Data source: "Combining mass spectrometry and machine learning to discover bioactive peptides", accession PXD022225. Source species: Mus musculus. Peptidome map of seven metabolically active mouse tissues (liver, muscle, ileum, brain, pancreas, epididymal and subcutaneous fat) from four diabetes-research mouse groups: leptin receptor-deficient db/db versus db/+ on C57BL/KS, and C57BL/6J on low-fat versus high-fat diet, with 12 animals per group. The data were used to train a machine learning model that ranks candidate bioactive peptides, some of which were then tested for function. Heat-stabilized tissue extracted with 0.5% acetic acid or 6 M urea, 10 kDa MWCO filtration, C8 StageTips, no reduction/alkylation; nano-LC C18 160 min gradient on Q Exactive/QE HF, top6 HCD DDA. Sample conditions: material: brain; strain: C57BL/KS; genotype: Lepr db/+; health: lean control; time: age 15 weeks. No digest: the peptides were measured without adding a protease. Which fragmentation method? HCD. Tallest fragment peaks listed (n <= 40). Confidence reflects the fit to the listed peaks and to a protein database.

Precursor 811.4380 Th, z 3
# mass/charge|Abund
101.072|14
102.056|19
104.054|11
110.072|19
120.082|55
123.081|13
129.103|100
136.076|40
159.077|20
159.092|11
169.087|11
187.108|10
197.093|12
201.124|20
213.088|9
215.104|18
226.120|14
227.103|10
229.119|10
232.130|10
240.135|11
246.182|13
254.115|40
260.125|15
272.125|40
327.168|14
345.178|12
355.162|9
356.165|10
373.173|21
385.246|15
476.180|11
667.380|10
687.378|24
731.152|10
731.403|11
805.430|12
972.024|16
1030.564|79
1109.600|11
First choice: [Acetyl]-ATGTPDSQARFGQSVKGLLTEKV [0.60]
Observed mass: 2431.292 Da
Marked peaks:
101.072,immonium Q
102.056,immonium E
120.082,immonium F
187.108,a2
197.093,b2-H2O
215.104,b2
246.182,y2
254.115,b3-H2O
260.125,int(TGT)
272.125,b3
345.178,a4
355.162,b4-H2O
373.173,b4
385.246,int(GLLT)
805.430,prec-H2O^3+
1030.564,y19^2+
1109.600,y21^2+